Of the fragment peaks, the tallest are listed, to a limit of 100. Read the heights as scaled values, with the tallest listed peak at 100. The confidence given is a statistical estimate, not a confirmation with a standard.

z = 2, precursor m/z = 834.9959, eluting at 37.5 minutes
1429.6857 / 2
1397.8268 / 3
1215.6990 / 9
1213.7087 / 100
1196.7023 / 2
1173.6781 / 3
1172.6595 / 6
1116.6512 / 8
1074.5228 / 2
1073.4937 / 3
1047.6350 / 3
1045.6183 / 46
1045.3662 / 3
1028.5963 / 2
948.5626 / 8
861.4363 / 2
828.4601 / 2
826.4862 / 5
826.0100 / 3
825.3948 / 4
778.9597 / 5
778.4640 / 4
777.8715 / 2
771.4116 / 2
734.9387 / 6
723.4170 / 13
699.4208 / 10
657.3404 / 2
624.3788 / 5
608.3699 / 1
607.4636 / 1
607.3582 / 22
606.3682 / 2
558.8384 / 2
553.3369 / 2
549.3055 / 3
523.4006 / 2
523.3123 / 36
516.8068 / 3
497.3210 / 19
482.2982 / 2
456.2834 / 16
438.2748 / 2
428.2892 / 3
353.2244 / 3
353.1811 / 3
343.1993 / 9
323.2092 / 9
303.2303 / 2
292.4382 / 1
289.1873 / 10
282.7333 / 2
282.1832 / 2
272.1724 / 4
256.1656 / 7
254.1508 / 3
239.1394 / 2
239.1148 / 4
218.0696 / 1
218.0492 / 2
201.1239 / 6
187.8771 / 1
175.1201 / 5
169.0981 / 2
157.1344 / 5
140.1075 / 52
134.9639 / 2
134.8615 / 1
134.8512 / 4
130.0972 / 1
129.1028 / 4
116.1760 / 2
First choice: LSAK(prop)PAPPKPEPKPR
ID confidence: highly likely
Molecular formula: C77H129N21O20; Precursor mass error: +3.0 ppm; Explained intensity: 66%; Bonds covered: 9 of 14; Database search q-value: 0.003; Protein match: High mobility group nucleosome-binding domain-containing protein 3 (HMGN3, Q15651); Protein's organism: Homo sapiens; Neutral mass: 1667.977 Da
Fragment annotation: y1 (175.1201); y2 (272.1724); y4 (497.3210); y6 (723.4170); y8 (948.5626); y9 (1045.6183); y9++ (523.3123); y10 (1116.6512); y11 (1213.7087); y11++ (607.3582); y13++ (734.9387); b2 (201.1239); b4 (456.2834); b5 (553.3369); b6 (624.3788); b13 (1397.8268); y9-NH3 (1028.5963); b3-H2O (254.1508); b4-H2O (438.2748); b6-H2O (606.3682); a4 (428.2892); p-NH3++ (826.4862); internal PA (169.0981); internal AK(prop) (256.1656); internal K(prop)P (282.1832); internal PPK (323.2092); internal SAK(prop) (343.1993); internal PPKPE (549.3055)

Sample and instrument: This one is from Homo sapiens. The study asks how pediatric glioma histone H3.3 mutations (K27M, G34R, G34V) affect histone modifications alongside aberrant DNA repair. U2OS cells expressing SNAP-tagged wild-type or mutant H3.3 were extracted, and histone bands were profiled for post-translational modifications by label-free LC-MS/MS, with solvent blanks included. The sample: strain: U2OS; material: cells (histone gel bands from total extract). Proteins were cut into peptides with trypsin. Instrument = Q Exactive HF; fragmentation = HCD.